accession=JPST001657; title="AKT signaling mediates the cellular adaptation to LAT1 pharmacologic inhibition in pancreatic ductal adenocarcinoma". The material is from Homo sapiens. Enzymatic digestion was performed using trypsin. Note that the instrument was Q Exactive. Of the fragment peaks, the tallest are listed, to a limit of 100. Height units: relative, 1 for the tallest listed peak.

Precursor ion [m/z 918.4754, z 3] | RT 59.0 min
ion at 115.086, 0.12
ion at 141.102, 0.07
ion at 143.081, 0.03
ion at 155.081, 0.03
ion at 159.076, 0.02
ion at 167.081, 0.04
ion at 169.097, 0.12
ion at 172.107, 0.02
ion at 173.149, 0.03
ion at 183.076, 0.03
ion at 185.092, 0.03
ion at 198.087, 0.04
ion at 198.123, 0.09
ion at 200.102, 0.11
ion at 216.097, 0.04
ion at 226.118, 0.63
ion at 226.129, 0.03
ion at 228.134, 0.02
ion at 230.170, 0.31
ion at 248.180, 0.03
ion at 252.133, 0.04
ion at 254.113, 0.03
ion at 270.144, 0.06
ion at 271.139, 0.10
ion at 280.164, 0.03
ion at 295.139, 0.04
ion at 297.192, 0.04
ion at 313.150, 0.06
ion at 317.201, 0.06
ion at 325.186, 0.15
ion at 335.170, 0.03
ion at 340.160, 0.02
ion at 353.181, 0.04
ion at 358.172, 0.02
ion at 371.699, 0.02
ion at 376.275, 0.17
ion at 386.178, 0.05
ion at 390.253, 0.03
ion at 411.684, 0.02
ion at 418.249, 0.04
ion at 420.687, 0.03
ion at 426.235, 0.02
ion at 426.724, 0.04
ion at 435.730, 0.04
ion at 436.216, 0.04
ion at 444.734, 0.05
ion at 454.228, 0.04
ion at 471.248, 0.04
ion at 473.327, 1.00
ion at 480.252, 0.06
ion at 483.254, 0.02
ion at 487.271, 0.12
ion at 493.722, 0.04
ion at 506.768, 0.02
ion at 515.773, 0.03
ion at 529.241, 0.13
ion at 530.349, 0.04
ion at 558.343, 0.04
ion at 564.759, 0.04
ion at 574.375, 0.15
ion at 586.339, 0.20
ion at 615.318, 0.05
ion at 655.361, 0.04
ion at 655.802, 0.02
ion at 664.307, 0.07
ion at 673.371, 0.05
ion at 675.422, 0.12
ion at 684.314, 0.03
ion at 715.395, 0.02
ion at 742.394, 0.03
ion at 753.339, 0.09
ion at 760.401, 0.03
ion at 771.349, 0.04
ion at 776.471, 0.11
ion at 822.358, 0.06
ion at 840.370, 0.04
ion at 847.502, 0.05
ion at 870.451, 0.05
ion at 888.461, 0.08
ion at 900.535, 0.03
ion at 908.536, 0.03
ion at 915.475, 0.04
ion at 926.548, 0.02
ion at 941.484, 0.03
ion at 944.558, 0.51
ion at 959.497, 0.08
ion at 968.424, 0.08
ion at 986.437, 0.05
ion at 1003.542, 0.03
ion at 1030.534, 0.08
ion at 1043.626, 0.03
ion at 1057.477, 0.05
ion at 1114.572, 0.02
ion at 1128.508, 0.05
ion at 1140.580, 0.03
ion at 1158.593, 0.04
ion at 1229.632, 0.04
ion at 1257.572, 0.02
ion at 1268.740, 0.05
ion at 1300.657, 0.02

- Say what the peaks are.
  376.275 [y1]; 473.327 [y2]; 574.375 [y3]; 675.422 [y4]; 776.471 [y5]; 847.502 [y6]; 944.558 [y7]; 1043.626 [y8]; 1268.740 [y10]; 317.201 [b1]; 418.249 [b2]; 684.314 [b4]; 771.349 [b5]; 986.437 [b7]; 1057.477 [b8]; 1128.508 [b9]; 926.548 [y7-H2O]; 487.271 [b3-H3PO4]; 673.371 [b5-H3PO4]; 753.339 [b5-H2O]; 760.401 [b6-H3PO4]; 840.370 [b6-H2O]; 888.461 [b7-H3PO4]; 968.424 [b7-H2O]; 959.497 [b8-H3PO4]; 1030.534 [b9-H3PO4]; 1158.593 [b10-H3PO4]; 1229.632 [b11-H3PO4]; 1300.657 [b12-H3PO4]; 390.253 [a2]; 115.086 [internal AA-CO]; 141.102 [internal PA-CO]; 143.081 [internal AA]; 159.076 [internal AS]; 167.081 [internal SP-H2O]; 169.097 [internal PA]; 172.107 [internal QA-CO]; 185.092 [internal SP]; 198.087 [internal SQ-H2O]; 198.123 [internal PQ-CO]; 200.102 [internal QA]; 216.097 [internal SQ]; 226.118 [internal PQ]; 228.134 [internal QV]; 252.133 [internal PAT-H2O]; 270.144 [internal PAT]; 271.139 [internal QAA]; 295.139 [internal SPQ-H2O]; 313.150 [internal SPQ]; 325.186 [internal PQV]; 358.172 [internal SQAA]; 230.170 [whole tag]

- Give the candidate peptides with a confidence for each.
  [TMT6plex]-STS[Phospho]VSSQAAQAASPQVPATTTPK[TMT6plex] [95%]